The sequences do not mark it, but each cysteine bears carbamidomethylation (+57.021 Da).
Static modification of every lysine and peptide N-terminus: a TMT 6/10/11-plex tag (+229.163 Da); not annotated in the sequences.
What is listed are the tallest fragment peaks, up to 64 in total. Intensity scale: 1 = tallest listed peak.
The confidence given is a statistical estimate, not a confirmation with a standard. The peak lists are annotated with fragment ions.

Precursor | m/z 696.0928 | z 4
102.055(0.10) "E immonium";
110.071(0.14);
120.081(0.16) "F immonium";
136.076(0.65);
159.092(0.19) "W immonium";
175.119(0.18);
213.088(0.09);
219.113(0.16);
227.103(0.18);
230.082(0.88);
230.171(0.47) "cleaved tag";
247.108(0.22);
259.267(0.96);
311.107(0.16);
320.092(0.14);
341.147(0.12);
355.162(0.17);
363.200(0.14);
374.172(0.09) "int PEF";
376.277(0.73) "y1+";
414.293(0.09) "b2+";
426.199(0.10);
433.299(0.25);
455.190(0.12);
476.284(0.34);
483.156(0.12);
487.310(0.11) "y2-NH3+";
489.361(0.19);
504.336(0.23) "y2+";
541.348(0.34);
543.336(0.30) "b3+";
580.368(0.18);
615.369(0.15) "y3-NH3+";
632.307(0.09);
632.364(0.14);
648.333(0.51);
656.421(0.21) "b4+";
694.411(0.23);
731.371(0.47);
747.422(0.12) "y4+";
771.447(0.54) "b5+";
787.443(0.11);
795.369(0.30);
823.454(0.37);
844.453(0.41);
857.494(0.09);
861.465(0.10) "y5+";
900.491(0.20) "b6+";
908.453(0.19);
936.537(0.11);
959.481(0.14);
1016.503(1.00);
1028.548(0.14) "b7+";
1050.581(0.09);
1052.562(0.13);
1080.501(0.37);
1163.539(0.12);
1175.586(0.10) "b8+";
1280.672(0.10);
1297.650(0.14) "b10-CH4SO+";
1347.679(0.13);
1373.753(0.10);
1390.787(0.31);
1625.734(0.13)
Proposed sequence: IAELDEQM[+15.9949]ADPEFWNDQQK
Confidence in the match: 99%
Mods: oxidation on M8 | Formula: C116[13C]8H187N27[15N]2O41S | Theoretical neutral mass: 2780.3369 Da | Share of listed intensity explained: 27% | Bond coverage: 11 of 18 | Organism: Bacillus subtilis | Precursor neutral mass: 2780.342 Da | Order not shown by the fragments: I1-A2, A9-W14, D16-Q17

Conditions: Taxon: Bacillus subtilis PY79. Conditions of this sample: strain: PY79; material: mature spores; extract: high pH reversed-phase peptide fraction; fraction: 2. The digesting enzyme was trypsin. For these measurements the instrument was Orbitrap Fusion.